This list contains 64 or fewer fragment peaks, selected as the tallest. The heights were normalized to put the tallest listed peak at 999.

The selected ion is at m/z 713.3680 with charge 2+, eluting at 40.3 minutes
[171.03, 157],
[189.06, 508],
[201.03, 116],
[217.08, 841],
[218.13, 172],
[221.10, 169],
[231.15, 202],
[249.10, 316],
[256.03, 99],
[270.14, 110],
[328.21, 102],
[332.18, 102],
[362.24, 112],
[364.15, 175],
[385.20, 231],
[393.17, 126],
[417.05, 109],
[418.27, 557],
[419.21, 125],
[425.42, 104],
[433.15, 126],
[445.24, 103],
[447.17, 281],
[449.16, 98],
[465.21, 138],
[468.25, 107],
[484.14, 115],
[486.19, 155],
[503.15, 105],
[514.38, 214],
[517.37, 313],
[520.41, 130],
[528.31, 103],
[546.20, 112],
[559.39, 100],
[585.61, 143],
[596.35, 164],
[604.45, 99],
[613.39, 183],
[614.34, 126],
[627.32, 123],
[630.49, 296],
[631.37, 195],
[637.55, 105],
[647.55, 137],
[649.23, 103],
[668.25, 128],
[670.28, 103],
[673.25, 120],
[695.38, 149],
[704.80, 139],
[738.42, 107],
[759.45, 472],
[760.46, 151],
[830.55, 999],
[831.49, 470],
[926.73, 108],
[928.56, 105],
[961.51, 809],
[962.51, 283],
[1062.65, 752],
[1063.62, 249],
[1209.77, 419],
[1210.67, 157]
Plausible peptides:
1) SEFTMAEIVSLAK - 99%
PTMs: none | Theoretical neutral mass: 1424.7221 Da | Precursor mass error: -0.5 ppm | Precursor neutral mass: 1424.721 Da | Order not fixed by the main ion series: S1-E2, S10-L11, A12-K13
Interpreted peaks: 189.06 -> a2 | 217.08 -> b2 | 218.13 -> y2 | 364.15 -> b3 | 418.27 -> y4 | 419.21 -> y4 13C | 447.17 -> b4-H2O | 465.21 -> b4 | 517.37 -> y5 | 596.35 -> b5 | 613.39 -> y6-NH3 | 630.49 -> y6 | 649.23 -> b6-H2O | 759.45 -> y7 | 760.46 -> y7 13C | 830.55 -> y8 | 831.49 -> y8 13C | 961.51 -> y9 | 962.51 -> y9 13C | 1062.65 -> y10 | 1063.62 -> y10 13C | 1209.77 -> y11 | 1210.67 -> y11 13C

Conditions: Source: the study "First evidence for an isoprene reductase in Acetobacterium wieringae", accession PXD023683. Recorded for this sample: organism: enrichment culture (Acetobacterium wieringae and Comamonas sp.); material: cells; medium: H2/bicarbonate minimal medium; treatment: no isoprene; time: 10 days. Protein cleavage by trypsin. Which instrument and fragmentation? Orbitrap Fusion Lumos and HCD. Fragment m/z values are accurate only to about 0.5.